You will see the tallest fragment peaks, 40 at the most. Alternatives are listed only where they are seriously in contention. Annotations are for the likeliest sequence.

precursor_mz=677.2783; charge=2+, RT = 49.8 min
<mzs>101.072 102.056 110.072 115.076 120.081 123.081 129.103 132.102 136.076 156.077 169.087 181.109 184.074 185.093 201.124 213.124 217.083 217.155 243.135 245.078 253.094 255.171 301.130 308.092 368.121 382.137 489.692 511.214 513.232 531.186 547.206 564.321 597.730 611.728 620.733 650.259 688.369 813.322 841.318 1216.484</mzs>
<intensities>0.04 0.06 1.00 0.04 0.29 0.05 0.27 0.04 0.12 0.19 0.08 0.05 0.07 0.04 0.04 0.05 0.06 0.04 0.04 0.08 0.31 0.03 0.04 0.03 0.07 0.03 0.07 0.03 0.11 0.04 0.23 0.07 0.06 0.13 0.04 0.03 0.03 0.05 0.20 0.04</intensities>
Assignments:
- Imm-H, 110.07
- b2, 253.09
- Imm-F, 120.08
- b8^2, 547.21
- b6, 841.32
- b9^2, 611.73
- Imm-Y, 136.08
- y4, 513.23
- internal DE, 245.08
- b7^2, 489.69
- b3, 368.12
- Imm-E, 102.06
- internal DE-28, 217.08
- a6, 813.32
- y9, 1216.48
- b4, 531.19
- y2-18, 243.14
- y1, 132.10
- internal YH, 301.13
- internal HDE, 382.14
Match: HDDYFYHDEL
Conf.: 99%
Modifications: none
Theoretical neutral mass: 1352.5309 Da
Mass error: +8.2 ppm
Intensity explained: 70%
Backbone bonds with an ion: 8 of 9
Source protein: Reticulocalbin-2 (Rcn2, Q8BP92)

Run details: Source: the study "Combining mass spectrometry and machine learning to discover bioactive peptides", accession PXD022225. This sample is of Mus musculus origin. The sample: material: brain; strain: C57BL/KS; genotype: Lepr db/+; health: lean control; time: age 15 weeks. The peptides were not produced by a protease digestion step. The spectra were recorded with HCD fragmentation.